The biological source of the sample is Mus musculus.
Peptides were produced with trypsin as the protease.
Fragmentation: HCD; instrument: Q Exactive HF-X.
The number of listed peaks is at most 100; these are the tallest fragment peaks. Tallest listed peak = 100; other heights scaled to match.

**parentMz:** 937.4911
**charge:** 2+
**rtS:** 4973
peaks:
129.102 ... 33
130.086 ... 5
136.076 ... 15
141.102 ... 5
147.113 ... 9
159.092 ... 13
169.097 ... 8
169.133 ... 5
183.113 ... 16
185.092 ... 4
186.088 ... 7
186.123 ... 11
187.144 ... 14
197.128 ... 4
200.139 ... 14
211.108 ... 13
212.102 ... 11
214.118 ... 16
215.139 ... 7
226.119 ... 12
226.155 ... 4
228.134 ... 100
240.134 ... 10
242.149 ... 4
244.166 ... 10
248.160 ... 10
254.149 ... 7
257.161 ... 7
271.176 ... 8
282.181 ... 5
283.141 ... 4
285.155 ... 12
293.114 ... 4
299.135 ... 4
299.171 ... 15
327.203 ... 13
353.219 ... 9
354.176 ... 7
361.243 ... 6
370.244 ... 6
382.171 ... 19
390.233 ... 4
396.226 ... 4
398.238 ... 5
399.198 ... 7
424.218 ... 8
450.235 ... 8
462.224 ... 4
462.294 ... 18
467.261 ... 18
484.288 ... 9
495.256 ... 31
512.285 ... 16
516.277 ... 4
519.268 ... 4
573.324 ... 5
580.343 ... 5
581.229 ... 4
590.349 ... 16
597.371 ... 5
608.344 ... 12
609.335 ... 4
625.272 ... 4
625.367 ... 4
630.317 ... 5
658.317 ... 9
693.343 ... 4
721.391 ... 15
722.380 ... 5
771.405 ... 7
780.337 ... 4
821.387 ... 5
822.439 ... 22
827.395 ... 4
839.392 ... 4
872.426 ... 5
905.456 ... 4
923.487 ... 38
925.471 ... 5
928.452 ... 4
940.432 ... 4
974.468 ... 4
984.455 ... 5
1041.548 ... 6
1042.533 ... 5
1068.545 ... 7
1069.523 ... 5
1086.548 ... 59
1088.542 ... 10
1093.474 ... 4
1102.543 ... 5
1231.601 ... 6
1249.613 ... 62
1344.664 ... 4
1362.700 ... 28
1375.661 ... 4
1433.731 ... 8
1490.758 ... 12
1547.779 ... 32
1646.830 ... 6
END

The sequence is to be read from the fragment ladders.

The precursor sits at m/z 937.4911 with charge 2+, so the neutral mass is 1872.968 Da.

Stepping through the y ions from the C-terminus, beginning from water plus a proton (19.018):
y1 147.113: +128.095 = K
y2 248.160: +101.047 = T
y3 361.243: +113.083 = L/I
y4 462.294: +101.051 = T
y5 590.349: +128.055 = Q
y6 721.391: +131.042 = M
y7 822.439: +101.048 = T
y8 923.487: +101.048 = T
y9 1086.548: +163.061 = Y
y10 1249.613: +163.065 = Y
y11 1362.700: +113.087 = L/I
y12 1433.731: +71.031 = A
y13 1490.758: +57.027 = G
y14 1547.779: +57.021 = G
Between the last y ion and the whole peptide (MH+): 326.20 = a gap, not read here

Reading from the N-terminal end, the b series starts at a proton (1.007):
b2 228.134: +227.127 = a gap, perhaps A + R, or L/I + N, or Q + V
b3 327.203: +99.069 = V
b ion 512.285: +185.082 = a gap, perhaps A + N, or G + Q
b ion 625.367: +113.082 = L/I

Result: <227.127>VGGALYYTTMQTLTK, incomplete where a mass is shown. Leu and Ile weigh the same, so both are written L.

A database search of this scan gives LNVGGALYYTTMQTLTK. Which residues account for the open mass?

LN accounts for the 227.127 gap (calc. 227.127).
Peptide mass: 1872.966 Da (calculated).

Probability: 99%
Identified fragments: [(228.13, "b2"), (1249.61, "y10"), (1086.55, "y9"), (923.49, "y8"), (129.10, "y1-18"), (1547.78, "y14"), (495.26, "b6-17"), (1362.70, "y11"), (822.44, "y7"), (462.29, "y4"), (590.35, "y5"), (214.12, "int(NV)"), (512.29, "b6"), (721.39, "y6"), (136.08, "imm. Y"), (299.17, "int(GGAL)"), (187.14, "int(TL-28)"), (200.14, "a2"), (211.11, "b2-17"), (327.20, "b3"), (608.34, "b7-17"), (1490.76, "y13"), (285.16, "int(VGGA)"), (186.12, "int(NV-28)"), (248.16, "y2"), (147.11, "y1"), (484.29, "a6"), (1433.73, "y12"), (424.22, "b5-17"), (186.09, "int(GGA)"), (1068.55, "y9-18"), (215.14, "int(TL)"), (771.41, "b8-17"), (1231.60, "y10-18"), (361.24, "y3"), (573.32, "y5-17"), (1069.52, "y9-17"), (130.09, "y1-17"), (597.37, "a7"), (197.13, "int(TL-18)"), (625.37, "b7"), (242.15, "int(GAL)")]